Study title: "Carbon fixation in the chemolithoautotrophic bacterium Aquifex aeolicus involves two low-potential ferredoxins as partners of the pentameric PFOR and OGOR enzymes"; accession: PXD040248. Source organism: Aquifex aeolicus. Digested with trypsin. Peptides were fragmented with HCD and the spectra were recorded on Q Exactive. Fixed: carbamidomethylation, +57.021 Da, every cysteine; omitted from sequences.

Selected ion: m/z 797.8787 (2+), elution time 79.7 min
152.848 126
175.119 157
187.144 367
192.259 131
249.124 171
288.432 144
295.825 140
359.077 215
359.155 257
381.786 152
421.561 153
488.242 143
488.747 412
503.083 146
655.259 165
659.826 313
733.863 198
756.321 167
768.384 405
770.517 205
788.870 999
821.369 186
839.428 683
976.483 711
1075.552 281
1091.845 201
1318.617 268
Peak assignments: 788.870 = parent-18^2+, 976.483 = y8, 839.428 = y7, 488.747 = y8^2+, 768.384 = y6, 659.826 = y12^2+, 1075.552 = y9, 1318.617 = y12, 249.124 = a2, 756.321 = b7, 175.119 = y1
Candidate peptides: {"EFGGEVHAEISYTR": 0.90}
Theoretical neutral mass: 1593.7423 Da
Precursor error: +0.3 ppm
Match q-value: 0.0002
From protein: Pyruvate carboxylase subunit B (ENJ61_02655, A0A7C5L272)
Position in protein: 154-167
Measured neutral mass: 1593.743 Da
Order not shown by the fragments: E1-F2, G3-E5, E9-T13